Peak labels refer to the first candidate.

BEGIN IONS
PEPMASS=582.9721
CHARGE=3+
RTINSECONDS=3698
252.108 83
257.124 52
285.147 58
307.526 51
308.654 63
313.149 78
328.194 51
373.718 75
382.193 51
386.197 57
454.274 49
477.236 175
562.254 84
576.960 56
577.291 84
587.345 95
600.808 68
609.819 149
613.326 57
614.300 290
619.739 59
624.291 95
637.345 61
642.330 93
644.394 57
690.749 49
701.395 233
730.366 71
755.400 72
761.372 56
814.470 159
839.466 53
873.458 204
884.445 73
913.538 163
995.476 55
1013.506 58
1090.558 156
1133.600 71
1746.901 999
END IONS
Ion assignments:
477.24: y4
576.96: prec-H2O 3+
577.29: prec-NH3 3+
614.30: y5
644.39: b5
730.37: y13-NH3 2+
761.37: y6
873.46: b8
1133.60: b10
1746.90: prec
Interpretation: NRFLIGGDLFHSTNR (very likely, 90%)
Mods: none
Molecular formula: C77H119N25O22
Cleavages seen: 5 of 14
Source protein: TonB-dependent siderophore receptor (Fjoh_4221, A5FC34)

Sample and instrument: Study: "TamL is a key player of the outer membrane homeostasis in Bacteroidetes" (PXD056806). The sample analysed here came from Flavobacterium johnsoniae. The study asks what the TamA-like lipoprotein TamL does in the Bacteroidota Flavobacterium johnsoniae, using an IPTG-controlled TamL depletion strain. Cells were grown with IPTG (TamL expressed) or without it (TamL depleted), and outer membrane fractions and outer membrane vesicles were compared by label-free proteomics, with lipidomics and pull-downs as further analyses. Sample details: medium: CYE medium. Digestion: trypsin. The measurements were made on timsTOF Pro.